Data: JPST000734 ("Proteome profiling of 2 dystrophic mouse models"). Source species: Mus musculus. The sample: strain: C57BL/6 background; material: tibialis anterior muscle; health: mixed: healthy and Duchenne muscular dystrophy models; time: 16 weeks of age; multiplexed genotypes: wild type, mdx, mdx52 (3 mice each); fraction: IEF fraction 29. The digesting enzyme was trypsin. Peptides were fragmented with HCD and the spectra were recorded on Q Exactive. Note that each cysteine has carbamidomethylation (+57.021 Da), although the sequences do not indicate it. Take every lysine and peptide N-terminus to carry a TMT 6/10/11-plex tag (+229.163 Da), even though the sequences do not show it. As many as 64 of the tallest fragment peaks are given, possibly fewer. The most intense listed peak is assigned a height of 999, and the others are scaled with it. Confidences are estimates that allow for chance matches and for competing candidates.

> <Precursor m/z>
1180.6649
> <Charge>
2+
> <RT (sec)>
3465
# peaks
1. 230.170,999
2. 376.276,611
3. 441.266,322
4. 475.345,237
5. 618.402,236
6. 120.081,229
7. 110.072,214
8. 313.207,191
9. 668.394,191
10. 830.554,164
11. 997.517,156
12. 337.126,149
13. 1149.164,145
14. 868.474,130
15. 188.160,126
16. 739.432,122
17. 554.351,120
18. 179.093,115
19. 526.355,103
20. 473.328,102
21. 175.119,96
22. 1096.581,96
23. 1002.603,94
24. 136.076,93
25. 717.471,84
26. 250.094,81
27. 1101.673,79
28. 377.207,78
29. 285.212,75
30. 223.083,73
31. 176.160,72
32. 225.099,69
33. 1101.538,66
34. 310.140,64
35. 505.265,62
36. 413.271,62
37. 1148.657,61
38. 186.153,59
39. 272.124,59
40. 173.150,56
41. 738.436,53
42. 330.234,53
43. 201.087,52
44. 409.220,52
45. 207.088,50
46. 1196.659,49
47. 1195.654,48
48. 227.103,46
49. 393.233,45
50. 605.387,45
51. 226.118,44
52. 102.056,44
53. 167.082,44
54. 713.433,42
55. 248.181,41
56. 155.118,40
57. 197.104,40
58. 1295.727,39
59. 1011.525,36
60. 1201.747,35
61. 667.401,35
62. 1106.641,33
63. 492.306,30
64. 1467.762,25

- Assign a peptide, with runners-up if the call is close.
  M[+15.9949]QINAEEVVVGDLVE[+14.0157]VK (90%)

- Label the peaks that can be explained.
  - cleaved tag, 230.170
- y(1), 376.276
- b(2)-64, 441.266
- y(2), 475.345
- y(3), 618.402
- b(4)-64, 668.394
- y(5), 830.554
- b(7)-64, 997.517
- prec-64^2 M+1, 1149.164
- b(6)-64, 868.474
- b(5)-64, 739.432
- b(3)-64, 554.351
- b(8)-64, 1096.581
- y(7), 1002.603
- y(4), 717.471
- y(8), 1101.673
- b(1), 377.207
- b(2), 505.265
- prec-64^2, 1148.657
- VGD internal, 272.124
- b(9)-64 M+1, 1196.659
- b(9)-64, 1195.654
- E immonium, 102.056